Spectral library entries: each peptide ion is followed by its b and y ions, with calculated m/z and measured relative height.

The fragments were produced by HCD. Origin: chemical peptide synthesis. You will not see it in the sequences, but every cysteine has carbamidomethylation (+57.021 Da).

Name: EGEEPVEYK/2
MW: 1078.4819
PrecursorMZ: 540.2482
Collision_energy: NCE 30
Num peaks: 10
147.113 27 y1
187.071 14 b2
310.176 25 y2
316.114 6 b3
318.174 14 y5²⁺
439.219 20 y3
538.287 6 y4
635.340 100 y5
764.383 13 y6
950.447 5 y8

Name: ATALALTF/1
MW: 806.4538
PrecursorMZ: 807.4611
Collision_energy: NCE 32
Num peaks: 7
173.092 9 b2
244.129 41 b3
267.134 26 y2
357.213 98 b4
428.250 100 b5
541.334 16 b6
642.382 9 b7

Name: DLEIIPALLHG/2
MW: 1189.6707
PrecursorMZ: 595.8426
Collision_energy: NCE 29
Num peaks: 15
213.098 19 y2
229.118 28 b2
304.182 11 y6²⁺
326.182 6 y3
358.161 57 b3
360.724 2 y7²⁺
439.266 4 y4
471.245 38 b4
510.303 3 y5
538.329 2 y10²⁺
584.329 9 b5
607.356 100 y6
720.440 45 y7
833.524 21 y8
962.567 16 y9

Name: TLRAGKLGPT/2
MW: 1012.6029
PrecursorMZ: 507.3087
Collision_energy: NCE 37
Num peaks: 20
120.066 12 y1
215.139 4 b2
217.118 100 y2
274.140 26 y3
314.200 2 b6²⁺
370.742 4 b7²⁺
371.240 16 b3
387.224 4 y4
399.253 8 b8²⁺
400.243 2 y8²⁺
442.277 3 b4
447.780 5 b9²⁺
456.785 26 y9²⁺
499.299 8 b5
572.340 5 y6
627.394 58 b6
643.377 8 y7
740.478 38 b7
797.499 68 b8
799.478 5 y8

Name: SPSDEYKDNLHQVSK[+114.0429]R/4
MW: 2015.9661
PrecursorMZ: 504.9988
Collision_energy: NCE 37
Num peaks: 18
175.119 40 y1
185.092 44 b2
417.257 14 y2
434.741 27 y6²⁺
501.267 8 y11³⁺
504.289 93 y3
544.281 6 y12³⁺
548.305 17 y8²⁺
603.357 100 y4
605.818 32 y9²⁺
611.634 23 y14³⁺
669.865 29 y10²⁺
731.416 83 y5
751.397 18 y11²⁺
815.918 7 y12²⁺
868.475 34 y6
873.432 7 y13²⁺
916.948 13 y14²⁺

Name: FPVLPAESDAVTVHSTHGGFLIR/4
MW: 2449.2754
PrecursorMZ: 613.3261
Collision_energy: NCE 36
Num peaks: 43
175.119 31 y1
245.128 57 b2
288.203 6 y2
344.197 50 b3
375.537 13 y10³⁺
400.232 21 y7²⁺
401.287 8 y3
408.560 3 y11³⁺
442.242 7 y12³⁺
450.756 5 y8²⁺
457.281 52 b4
475.265 3 y13³⁺
494.272 21 y9²⁺
498.944 2 y14³⁺
548.355 5 y4
562.802 100 y10²⁺
605.377 16 y5
612.336 30 y11²⁺
625.371 29 b6
632.990 2 y18³⁺
662.398 73 y6
662.860 70 y12²⁺
665.341 19 y19³⁺
703.036 2 y20³⁺
712.394 31 y13²⁺
747.912 26 y14²⁺
754.413 12 b7
799.457 45 y7
805.426 13 y15²⁺
841.445 3 b8
848.942 28 y16²⁺
900.505 47 y8
913.463 21 y17²⁺
948.982 28 y18²⁺
956.472 21 b9
987.537 94 y9
997.508 14 y19²⁺
1027.510 11 b10
1124.596 53 y10
1126.578 10 b11
1223.664 12 y11
1324.712 17 y12
1326.694 5 b13

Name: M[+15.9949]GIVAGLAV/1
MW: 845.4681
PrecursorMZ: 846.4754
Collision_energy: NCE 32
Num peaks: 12
189.123 4 y2
205.064 19 b2
302.207 2 y3
318.148 100 b3
359.229 2 y4
417.217 23 b4
430.266 2 y5
488.254 19 b5
529.334 4 y6
545.275 17 b6
658.359 13 b7
729.396 7 b8

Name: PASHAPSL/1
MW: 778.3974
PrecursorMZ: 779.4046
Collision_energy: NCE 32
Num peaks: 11
169.097 3 b2
219.134 2 y2
256.129 5 b3
316.187 14 y3
387.224 6 y4
393.188 36 b4
464.225 100 b5
524.283 7 y5
561.278 3 b6
611.315 5 y6
648.310 4 b7